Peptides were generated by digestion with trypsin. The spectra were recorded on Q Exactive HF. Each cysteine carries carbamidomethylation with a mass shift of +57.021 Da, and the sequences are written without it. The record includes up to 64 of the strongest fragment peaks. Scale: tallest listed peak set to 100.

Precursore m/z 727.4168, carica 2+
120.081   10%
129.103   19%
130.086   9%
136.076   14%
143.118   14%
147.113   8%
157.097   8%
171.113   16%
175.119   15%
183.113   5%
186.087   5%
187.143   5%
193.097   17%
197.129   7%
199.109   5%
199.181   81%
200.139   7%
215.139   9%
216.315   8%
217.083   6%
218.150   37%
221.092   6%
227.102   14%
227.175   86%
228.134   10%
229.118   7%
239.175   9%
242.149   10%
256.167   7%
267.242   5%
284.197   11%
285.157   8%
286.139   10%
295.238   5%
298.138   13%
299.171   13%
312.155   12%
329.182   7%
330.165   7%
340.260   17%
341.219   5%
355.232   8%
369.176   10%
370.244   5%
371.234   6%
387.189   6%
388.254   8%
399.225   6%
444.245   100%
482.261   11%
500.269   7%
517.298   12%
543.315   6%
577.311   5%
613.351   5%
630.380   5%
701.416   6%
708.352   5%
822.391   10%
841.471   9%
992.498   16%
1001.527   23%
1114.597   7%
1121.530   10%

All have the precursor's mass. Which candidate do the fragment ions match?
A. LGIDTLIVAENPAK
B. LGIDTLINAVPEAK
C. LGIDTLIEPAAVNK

Best fit: B
The counts of b and y ions that match are 8 for A, 10 for B and 7 for C.

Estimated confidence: 0.99
Annotated peaks:
444.25 y4
218.15 y2
129.10 y1-H2O
171.11 b2
143.12 a2
299.17 internal INA
298.14 internal PEA
482.26 b5-H2O
284.20 b3
286.14 internal GID
841.47 y8
130.09 y1-NH3
147.11 y1
285.16 internal NAV
330.17 y3-NH3
329.18 y3-H2O
200.14 y2-H2O
500.27 b5
543.32 y5
399.23 b4
387.19 internal GIDT
577.31 y11-NH3(2+)
613.35 b6
341.22 internal LIN